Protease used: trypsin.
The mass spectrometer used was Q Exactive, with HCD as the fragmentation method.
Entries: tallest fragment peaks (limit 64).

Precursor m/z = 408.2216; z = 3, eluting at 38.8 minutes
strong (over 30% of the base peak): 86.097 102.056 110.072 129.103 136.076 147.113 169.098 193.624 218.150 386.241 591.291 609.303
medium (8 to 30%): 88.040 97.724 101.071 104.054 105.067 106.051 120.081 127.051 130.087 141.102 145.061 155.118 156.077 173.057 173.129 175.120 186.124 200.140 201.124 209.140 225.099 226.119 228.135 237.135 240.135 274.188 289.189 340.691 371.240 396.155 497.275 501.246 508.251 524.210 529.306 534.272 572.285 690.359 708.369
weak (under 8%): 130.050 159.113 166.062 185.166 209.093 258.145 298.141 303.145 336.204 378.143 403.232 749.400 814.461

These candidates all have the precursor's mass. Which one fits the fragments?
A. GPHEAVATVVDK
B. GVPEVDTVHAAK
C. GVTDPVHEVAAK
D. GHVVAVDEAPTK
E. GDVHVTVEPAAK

E
The counts of b and y ions that match are 2 for A, 3 for B, 4 for C, 1 for D and 11 for E.

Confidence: 99%
Explained peaks:
88.040 imm(D)
102.056 imm(E)
110.072 imm(H)
129.103 y1-H2O+
130.087 y1-NH3+
145.061 a2+
147.113 y1+
173.057 b2+
193.624 y4++
200.140 y2-H2O+
201.124 y2-NH3+
218.150 y2+
240.135 PAA internal
258.145 y5++
289.189 y3+
298.141 EPA internal
336.204 VHV internal
386.241 y4+
497.275 y5-H2O+
508.251 b5+
591.291 b6-H2O+
609.303 b6+
690.359 b7-H2O+
708.369 b7+
814.461 y8+